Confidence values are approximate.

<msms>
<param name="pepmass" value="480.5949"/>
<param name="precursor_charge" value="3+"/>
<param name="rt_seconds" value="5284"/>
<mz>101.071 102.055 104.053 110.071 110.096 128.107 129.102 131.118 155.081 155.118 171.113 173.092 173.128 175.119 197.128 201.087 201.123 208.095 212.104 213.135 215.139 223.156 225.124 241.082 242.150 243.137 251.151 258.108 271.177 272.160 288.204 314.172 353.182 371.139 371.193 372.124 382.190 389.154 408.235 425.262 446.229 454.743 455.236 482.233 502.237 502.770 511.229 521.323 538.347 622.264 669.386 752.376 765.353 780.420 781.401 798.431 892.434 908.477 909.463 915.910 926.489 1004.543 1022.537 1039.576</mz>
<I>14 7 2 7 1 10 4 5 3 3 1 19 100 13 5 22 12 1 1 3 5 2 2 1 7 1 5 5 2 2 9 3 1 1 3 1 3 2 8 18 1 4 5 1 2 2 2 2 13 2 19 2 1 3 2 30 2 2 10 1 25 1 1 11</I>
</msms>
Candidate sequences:
1. TVAELQEMIHLR, very strong
Modifications: none
Elemental formula: C62H106N18O19S
Calculated mass: 1438.7602 Da
Matched intensity: 86%
Bond coverage: 10 of 11
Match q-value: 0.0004
Protein: Methylmalonyl Co-A mutase-associated GTPase MeaB (meaB, A0A558G8S4)
Location: 205-216
Measured neutral mass: 1438.763 Da
Peak annotations: a(2) = 173.13, y(6) = 798.43, y(7) = 926.49, internal-AE = 201.09, y(5) = 669.39, internal-AE-CO = 173.09, y(3) = 425.26, imm(Q) = 101.07, y(4) = 538.35, y(1) = 175.12, b(2) = 201.12, y(8) = 1039.58, y(7)-NH3 = 909.46, y(2) = 288.20, y(3)-NH3 = 408.24, imm(E) = 102.06, imm(H) = 110.07, internal-LQ = 242.15, internal-QE = 258.11, internal-IH = 251.15, y(7)-NH3++ = 455.24, y(7)-H2O++ = 454.74, y(3)++ = 213.14, internal-AEL = 314.17, y(6)-H2O = 780.42, internal-ELQ = 371.19, internal-MIH = 382.19, internal-IH-CO = 223.16, internal-LQEM = 502.24, y(6)-NH3 = 781.40, b(3) = 272.16, imm(M) = 104.05, y(2)-NH3 = 271.18, y(4)-NH3 = 521.32, y(7)-H2O = 908.48, internal-VA = 171.11, y(8)-NH3 = 1022.54, internal-ELQ-H2O = 353.18

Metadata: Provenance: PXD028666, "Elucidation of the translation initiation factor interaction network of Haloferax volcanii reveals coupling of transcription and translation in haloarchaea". The biological source of the sample is Haloferax volcanii. Conditions of this sample: material: cytoplasmic extract, nickel affinity eluate; extract: His6-tag co-affinity isolation, tryptic digest. The proteins underwent trypsin digestion. Tandem mass spectra were obtained on LTQ Orbitrap Velos by means of HCD fragmentation.